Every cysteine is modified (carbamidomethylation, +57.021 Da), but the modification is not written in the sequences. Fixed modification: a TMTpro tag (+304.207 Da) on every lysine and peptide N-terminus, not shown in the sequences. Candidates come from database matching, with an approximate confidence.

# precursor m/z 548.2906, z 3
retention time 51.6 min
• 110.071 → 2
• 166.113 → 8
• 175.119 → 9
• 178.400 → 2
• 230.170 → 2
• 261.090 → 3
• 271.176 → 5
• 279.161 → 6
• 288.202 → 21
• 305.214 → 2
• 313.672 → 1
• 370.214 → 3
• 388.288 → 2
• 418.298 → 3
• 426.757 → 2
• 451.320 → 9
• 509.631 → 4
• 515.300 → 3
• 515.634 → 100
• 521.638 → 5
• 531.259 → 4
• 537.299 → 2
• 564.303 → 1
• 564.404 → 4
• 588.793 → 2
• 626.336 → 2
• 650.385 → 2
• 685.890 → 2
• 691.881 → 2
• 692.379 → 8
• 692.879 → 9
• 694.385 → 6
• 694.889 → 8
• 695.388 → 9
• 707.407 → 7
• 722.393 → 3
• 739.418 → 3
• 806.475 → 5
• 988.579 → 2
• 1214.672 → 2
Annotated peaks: 175.119 y1 +R; 166.113 y2^2 +R; 279.161 y4^2 +PE; 418.298 b1 +L; 650.385 b3 +MT; 707.407 b4 +G; 806.475 b5 +V; 626.336 y5-H3PO4; 313.672 y5-H3PO4^2; 739.418 y6-H3PO4; 370.214 y6-H3PO4^2; 564.303 y10-H3PO4^2; 988.579 b7-H3PO4; 1214.672 b9-H3PO4; 685.890 b10-H3PO4^2; 515.634 parent-H3PO4^3; 305.214 tag ion
Ranking:
* LMTGVIS[+79.9663]PERR	probable
Chemical formula: C61[13C]7H121N18[15N]2O22PS
Theoretical neutral mass: 1641.8598 Da
Share of listed intensity explained: 58%
Bonds covered: 7 of 10
Protein match: Maternal embryonic leucine zipper kinase (MELK, Q14680)
Taxon: Homo sapiens
Order not fixed by the main ion series: M2-T3, I6-S7, P8-E9

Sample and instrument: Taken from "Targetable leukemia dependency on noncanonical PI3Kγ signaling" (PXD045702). Organism: Homo sapiens. Sample details: extract: phosphopeptide enrichment (Fe-NTA). Protease used: trypsin. Which instrument and fragmentation? Orbitrap Fusion Lumos and HCD.